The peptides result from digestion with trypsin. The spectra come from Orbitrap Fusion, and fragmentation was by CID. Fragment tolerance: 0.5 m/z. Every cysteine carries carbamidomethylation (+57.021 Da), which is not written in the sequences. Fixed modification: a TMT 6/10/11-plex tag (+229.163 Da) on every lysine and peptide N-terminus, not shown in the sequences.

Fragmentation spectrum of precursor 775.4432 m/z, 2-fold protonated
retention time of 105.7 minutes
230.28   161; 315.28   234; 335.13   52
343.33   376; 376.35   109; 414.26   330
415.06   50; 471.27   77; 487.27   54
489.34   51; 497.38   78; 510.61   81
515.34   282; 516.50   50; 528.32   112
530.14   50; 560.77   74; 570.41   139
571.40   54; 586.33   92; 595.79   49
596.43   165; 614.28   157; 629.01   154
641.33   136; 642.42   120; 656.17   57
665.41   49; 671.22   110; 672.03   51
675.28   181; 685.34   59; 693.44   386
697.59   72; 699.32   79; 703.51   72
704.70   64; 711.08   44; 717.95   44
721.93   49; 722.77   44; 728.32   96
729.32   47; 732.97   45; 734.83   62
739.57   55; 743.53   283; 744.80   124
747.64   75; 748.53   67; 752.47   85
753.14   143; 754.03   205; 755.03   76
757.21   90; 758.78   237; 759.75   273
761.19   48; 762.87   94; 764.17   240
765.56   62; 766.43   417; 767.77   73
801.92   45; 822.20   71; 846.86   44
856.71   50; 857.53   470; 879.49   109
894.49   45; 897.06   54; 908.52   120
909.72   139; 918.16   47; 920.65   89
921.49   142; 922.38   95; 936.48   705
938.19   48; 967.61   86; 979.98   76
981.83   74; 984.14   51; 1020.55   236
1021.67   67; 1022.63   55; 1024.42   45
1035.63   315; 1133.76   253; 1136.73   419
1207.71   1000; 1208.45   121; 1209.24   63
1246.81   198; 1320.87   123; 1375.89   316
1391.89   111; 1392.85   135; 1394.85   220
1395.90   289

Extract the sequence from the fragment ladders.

Precursor (2+) at m/z 775.4432: neutral mass 1548.872 Da.

y series, C-terminal residue first, counted from water plus a proton (19.018):
y(n) 693.44: +674.42 = a gap that this step does not resolve
y(n) 879.49: +186.05 = possibly W, or A + D, or E + G, or S + V (order not shown)
y(n) 936.48: +56.99 = G
y(n) 1035.63: +99.15 = V
y(n) 1136.73: +101.10 = T
y(n) 1207.71: +70.98 = A
Between the last y ion and the whole peptide (MH+): 342.17 = L/I with the terminal +229.16

b ladder from the N-terminus, baseline proton = 1.007:
b1 343.33: +342.32 = L/I with the terminal +229.16
b2 414.26: +70.93 = A
b3 515.34: +101.08 = T
b(n) 857.53: +342.19 = possibly R + W (order not shown)
b(n) 1020.55: +163.02 = Y
b(n) 1133.76: +113.21 = L/I
b(n) 1246.81: +113.05 = L/I
b(n) 1375.89: +129.08 = E
Remaining mass between the last b ion and MH+ - H2O: 155.98 = R

These steps get as far as LATVG<gap 186.05>YLLER, leaving the gaps open. L stands for leucine or isoleucine, which have the same mass.

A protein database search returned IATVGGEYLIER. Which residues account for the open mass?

- GE: calculated 186.064, observed 186.05
Total: 1548.871 Da calculated, 1548.872 Da from the precursor.

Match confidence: secure, 99%
Fragment annotation: y5 at 693.44; y7 +GE at 879.49; y8 +G at 936.48; y9 +V at 1035.63; y10 +T at 1136.73; y11 +A at 1207.71; b1 +I at 343.33; b2 +A at 414.26; b3 +T at 515.34; b7 at 857.53; b8 +Y at 1020.55; b9 +L at 1133.76; b10 +I at 1246.81; b11 +E at 1375.89; b3-H2O at 497.38; b4-H2O at 596.43; a1 at 315.28; precursor-H2O++ at 766.43; b3 13C at 516.50; b8 13C at 1021.67